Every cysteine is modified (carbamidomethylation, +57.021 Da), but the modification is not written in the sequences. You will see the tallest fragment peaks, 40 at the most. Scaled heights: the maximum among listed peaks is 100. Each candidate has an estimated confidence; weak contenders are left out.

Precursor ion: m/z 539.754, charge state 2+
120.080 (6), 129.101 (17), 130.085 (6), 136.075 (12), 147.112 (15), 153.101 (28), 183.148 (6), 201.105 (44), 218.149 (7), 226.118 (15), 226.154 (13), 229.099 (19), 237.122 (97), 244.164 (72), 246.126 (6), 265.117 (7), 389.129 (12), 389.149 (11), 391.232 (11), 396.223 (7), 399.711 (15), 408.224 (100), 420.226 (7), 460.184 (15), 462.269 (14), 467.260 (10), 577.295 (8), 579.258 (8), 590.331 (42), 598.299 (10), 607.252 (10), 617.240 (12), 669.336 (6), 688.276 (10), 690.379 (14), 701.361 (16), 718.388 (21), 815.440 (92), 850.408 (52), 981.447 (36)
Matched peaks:
147.112,y1 +K
244.164,y2 +P
391.232,y3 +F
462.269,y4 +A
577.295,y5 +D
690.379,y6 +L
850.408,y7 +C
981.447,y8 +M
229.099,b2 +PM
389.129,b3 +C
617.240,b5 +LD
688.276,b6 +A
129.101,y1-H2O
130.085,y1-NH3
226.154,y2-H2O
201.105,a2
389.149,int CLD
460.184,int CLDA
120.080,F immonium
Ranked matches:
- PMCLDAFPK	firm, 99%
Chemical formula: C48H75N11O13S2 | Calculated monoisotopic mass: 1077.4987 Da | Share of listed intensity explained: 42% | Cleavages seen: 8 of 8 | From protein: Glutathione S-transferase class-mu 26 kDa isozyme (P08515) | Protein's organism: Schistosoma japonicum | Specificity: one end was not made by the enzyme

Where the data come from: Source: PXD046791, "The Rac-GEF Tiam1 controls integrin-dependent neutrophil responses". This sample is of Mus musculus origin. The study asks how the Rac-GEF Tiam1 controls neutrophil adhesion, migration and effector responses. Proteins binding nucleotide-free GST-Rac1-G15A were pulled down from fMLP-stimulated wild type and Tiam1 knockout mouse neutrophils and identified by mass spectrometry. Experimental condition: material: neutrophils; treatment: fMLP; bait GST-Rac1-G15A; extract: GST-Rac1-G15A pull-down, high-pH reversed-phase fractions. Digestion was done with trypsin. The fragmentation method was HCD, and the measurements were made on Orbitrap Fusion Lumos.